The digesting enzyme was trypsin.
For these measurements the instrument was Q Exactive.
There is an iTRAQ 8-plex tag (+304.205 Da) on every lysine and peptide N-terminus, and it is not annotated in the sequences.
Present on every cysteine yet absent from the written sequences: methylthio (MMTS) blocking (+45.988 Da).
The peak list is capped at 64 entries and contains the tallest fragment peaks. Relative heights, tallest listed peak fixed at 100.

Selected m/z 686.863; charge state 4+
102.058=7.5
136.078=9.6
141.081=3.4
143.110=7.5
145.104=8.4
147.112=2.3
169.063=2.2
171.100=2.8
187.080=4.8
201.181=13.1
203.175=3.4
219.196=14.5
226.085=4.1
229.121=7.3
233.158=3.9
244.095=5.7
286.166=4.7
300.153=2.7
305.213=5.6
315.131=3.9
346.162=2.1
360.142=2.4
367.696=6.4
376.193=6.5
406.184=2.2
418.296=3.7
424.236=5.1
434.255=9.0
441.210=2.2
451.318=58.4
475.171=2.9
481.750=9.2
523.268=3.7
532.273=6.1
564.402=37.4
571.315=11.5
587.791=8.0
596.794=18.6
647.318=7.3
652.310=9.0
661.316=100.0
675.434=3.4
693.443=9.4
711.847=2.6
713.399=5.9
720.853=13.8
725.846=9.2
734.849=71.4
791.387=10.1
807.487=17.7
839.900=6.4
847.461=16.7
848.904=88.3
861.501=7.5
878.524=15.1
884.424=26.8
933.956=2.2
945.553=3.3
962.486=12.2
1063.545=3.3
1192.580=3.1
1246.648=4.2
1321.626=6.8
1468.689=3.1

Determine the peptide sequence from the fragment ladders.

Charge 4+ and m/z 686.863 put the neutral mass of the precursor at 2743.423 Da.

y fragments, read from the C-terminus, starting with one water and one proton (19.018):
y1 451.318: +432.300 = K(+304.21)
y2 564.402: +113.084 = L/I
y3 693.443: +129.041 = E
y4 807.487: +114.044 = N
y5 878.524: +71.037 = A
The gap from the last y ion to the whole peptide (MH+) is 1865.91, which corresponds to residues left unassigned

b-ion ladder, read starting at the N-terminus, from a single proton (1.007):
b1 434.255: +433.248 = E with the terminal +304.21
b2 571.315: +137.060 = H
b4 847.461: +276.146 = a gap consistent with L/I + Y
b5 962.486: +115.025 = tentatively D
b6 1063.545: +101.059 = T
b7 1192.580: +129.035 = E
b8 1321.626: +129.046 = E
b9 1468.689: +147.063 = F

The complement of y 878.524 lies 398.22 from b 1468.689: residues left unassigned

These steps get as far as EH(276.146 Da)(115.025 Da)TEEF(398.22 Da)ANELK, leaving the gaps open. L = Leu or Ile.

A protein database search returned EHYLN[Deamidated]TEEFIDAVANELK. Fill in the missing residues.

276.146 = YL (calculated 276.147)
115.025 = N[Deamidated] (calculated 115.027)
398.22 = IDAV (calculated 398.217)
Calculated mass 2743.417 Da; observed 2743.423 Da.

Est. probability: 0.99
Peak labels:
136.08  immonium Y
229.12  int(LN[Deamidated])
244.10  int(NE)
305.21  tag ion
315.13  int(ANE)
360.14  int(TEE)
367.70  b3(2+)
424.24  b4(2+)
434.26  b1
451.32  y1
475.17  int(N[Deamidated]TEE)
481.75  b5(2+)
523.27  b6-H2O(2+)
532.27  b6(2+)
564.40  y2
571.32  b2
587.79  b7-H2O(2+)
596.79  b7(2+)
652.31  b8-H2O(2+)
661.32  b8(2+)
675.43  y3-H2O
693.44  y3
725.85  b9-H2O(2+)
734.85  b9(2+)
791.39  b10(2+)
807.49  y4
839.90  b11-H2O(2+)
847.46  b4
848.90  b11(2+)
861.50  y5-NH3
878.52  y5
884.42  b12(2+)
933.96  b13(2+)
962.49  b5
1063.55  b6
1192.58  b7
1321.63  b8
1468.69  b9